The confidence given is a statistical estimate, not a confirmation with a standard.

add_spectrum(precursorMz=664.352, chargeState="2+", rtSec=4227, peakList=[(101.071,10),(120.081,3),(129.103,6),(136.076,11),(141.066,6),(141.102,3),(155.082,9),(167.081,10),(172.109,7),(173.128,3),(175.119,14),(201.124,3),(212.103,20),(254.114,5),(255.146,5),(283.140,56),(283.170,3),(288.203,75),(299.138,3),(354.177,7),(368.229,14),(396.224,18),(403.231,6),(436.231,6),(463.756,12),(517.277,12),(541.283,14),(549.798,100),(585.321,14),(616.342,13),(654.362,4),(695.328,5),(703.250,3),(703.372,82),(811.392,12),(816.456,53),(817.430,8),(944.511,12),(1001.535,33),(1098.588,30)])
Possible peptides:
1) ASAPGQISVNDLR - secure
Molecular formula: C55H94N18O20; Calculated mass: 1326.6892 Da; Intensity explained: 86%; Bonds covered: 11 of 12; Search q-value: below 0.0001; Protein match: 3-dehydroquinate dehydratase (aroD, Q8X5X7); Protein positions: 231-243; Species: Escherichia coli; Measured neutral mass: 1326.689 Da
Fragment matches: y1 (175.12), y2 (288.20), y3 (403.23), y4 (517.28), y5 (616.34), y6 (703.37), y7 (816.46), y8 (944.51), y9 (1001.54), y10 (1098.59), y10++ (549.80), y11++ (585.32), y8-H2O++ (463.76), y10-NH3++ (541.28), b2-H2O (141.07), b3-H2O (212.10), b8-NH3 (695.33), internal PG (155.08), internal IS-CO (173.13), internal IS (201.12), internal PGQ (283.14), internal APGQ (354.18), internal PGQI (396.22), imm Q (101.07)

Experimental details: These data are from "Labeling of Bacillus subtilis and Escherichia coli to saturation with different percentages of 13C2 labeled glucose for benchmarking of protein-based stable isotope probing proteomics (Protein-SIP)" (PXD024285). The study's record names Escherichia coli and Bacillus subtilis subsp. subtilis 6051-HGW. enzyme=trypsin. MS instrument: Q Exactive Plus | fragmentation: HCD.